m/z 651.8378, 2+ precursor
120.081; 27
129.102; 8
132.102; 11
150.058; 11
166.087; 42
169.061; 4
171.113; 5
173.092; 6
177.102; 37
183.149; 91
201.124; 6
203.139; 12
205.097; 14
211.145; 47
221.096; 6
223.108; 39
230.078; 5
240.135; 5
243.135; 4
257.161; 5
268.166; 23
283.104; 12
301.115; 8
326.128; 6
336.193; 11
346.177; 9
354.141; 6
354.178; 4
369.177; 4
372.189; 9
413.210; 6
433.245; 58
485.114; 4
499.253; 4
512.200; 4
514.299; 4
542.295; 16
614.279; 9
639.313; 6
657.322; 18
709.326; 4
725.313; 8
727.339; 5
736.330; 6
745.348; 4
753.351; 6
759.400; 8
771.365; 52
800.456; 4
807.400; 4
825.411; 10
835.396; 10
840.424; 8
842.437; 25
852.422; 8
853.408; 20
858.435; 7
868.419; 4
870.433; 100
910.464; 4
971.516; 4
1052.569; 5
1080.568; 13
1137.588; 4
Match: KQDGLDNVPIGF
Conf.: confident, 99%
Close rivals: n/a
Mods: none
Monoisotopic mass: 1301.6616 Da
Mass error: -0.4 ppm
Share of listed intensity explained: 72%
Cleavages seen: 9 of 11
Protein's organism: Caenorhabditis elegans
Fragment assignments:
120.081 F immonium
166.087 y1
171.113 int(GL)
183.149 int(PI-CO)
205.097 y2-H2O
211.145 int(PI)
223.108 y2
230.078 int(DN)
240.135 b2-NH3
257.161 b2
268.166 int(PIG)
301.115 int(QDG)
336.193 y3
354.178 b3-H2O
372.189 b3
433.245 y4
514.299 a5
542.295 b5
639.313 b6-H2O
657.322 b6
753.351 b7-H2O
771.365 b7
842.437 a8
852.422 b8-H2O
853.408 b8-NH3
870.433 b8
1052.569 a10
1080.568 b10
1137.588 b11

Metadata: Species: Caenorhabditis elegans. Experimental condition: strain: syp-4::ha(ie29); gfp::cosa-1(meIs8); genotype: HA-tagged SYP-4, GFP-tagged COSA-1; material: meiotic nuclei from germline; time: young adult (48 hours after L1); medium: peptone-enriched nematode growth medium with E. coli OP50; treatment: bait: anti-HA antibody (SYP-4::HA); extract: anti-HA immunoprecipitation, in-gel digestion. The digesting enzyme was chymotrypsin.